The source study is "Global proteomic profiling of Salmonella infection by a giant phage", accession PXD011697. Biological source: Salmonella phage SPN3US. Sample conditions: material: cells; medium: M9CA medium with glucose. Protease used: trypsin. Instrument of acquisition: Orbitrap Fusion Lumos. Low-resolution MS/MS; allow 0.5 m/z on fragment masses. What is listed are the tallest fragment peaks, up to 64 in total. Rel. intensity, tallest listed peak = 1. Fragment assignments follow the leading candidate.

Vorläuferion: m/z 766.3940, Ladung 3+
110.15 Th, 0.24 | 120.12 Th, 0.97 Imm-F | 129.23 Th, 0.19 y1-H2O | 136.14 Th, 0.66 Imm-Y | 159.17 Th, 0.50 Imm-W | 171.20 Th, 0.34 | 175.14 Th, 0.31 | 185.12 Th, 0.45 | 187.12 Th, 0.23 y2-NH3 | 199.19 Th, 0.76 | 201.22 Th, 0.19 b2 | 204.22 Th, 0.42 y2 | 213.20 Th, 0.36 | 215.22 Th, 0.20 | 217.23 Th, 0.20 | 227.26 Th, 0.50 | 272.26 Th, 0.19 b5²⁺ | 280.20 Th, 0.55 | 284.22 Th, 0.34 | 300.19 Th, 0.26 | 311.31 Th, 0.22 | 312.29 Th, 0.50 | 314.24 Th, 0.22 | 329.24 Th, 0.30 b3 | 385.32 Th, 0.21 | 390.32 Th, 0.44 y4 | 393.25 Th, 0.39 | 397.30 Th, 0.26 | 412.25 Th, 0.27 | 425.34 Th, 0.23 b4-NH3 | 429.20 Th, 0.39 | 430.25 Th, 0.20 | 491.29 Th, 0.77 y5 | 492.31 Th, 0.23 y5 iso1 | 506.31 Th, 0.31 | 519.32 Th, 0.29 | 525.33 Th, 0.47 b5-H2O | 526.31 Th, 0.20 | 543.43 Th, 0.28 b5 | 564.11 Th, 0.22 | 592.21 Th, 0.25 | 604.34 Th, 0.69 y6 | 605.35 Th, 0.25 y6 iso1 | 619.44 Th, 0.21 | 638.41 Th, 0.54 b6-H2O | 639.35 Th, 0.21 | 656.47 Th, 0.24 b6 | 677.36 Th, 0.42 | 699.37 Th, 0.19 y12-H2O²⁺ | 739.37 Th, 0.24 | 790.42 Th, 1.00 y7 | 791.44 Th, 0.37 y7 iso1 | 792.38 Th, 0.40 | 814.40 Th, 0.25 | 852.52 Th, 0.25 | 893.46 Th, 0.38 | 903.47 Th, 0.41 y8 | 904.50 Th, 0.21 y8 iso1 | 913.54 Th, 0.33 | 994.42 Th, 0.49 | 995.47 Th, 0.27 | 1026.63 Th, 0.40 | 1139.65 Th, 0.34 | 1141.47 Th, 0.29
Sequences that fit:
- LSQLTIPESDYFIWITGEGK (99%)
Molecular formula: C107H161N23O33
Theoretical neutral mass: 2296.1627 Da
Bond coverage: 10 of 19
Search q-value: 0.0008